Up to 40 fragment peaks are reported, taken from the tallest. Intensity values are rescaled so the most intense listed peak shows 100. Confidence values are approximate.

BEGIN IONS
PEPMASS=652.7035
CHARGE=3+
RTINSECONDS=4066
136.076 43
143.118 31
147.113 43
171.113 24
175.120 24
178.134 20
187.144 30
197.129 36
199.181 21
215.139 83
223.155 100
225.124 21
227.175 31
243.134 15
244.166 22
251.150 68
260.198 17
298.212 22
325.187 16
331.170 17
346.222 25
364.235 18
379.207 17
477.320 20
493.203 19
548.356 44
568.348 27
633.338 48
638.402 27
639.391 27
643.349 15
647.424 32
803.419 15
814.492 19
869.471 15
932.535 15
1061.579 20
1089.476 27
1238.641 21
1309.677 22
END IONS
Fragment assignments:
ion	m/z
y1	147.113
y2	260.198
y3²⁺	187.144
y5	638.402
y10	1238.641
y11	1309.677
b2	251.150
b3	364.235
b4	477.320
b5	548.356
b6	647.424
b3-H2O	346.222
b8-H2O	814.492
a2	223.155
internal AV-CO	143.118
internal AV	171.113
internal IL-CO	199.181
internal EL-CO	215.139
internal EL-H2O	225.124
internal IL	227.175
internal EL	243.134
internal LLA	298.212
internal LHQ	379.207
Candidates, best first:
* HILLAVANDEELHQLLK (99%)
PTMs: none
Chemical formula: C88H146N24O26
Theoretical neutral mass: 1955.0840 Da
Precursor mass error: +2.4 ppm
Bonds covered: 10 of 16
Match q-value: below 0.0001
Source protein: Histone H2A (DPMN_026831, A0A9D4LTB6)
Measured neutral mass: 1955.089 Da
Stretches of unproven order: H1-I2, N8-L12, H13-Q14

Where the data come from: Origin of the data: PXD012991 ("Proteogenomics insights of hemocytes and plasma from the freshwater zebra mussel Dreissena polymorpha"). The sample was sourced from Dreissena polymorpha. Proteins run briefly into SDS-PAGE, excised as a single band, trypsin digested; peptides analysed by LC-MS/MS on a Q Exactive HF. Digestion protease: trypsin.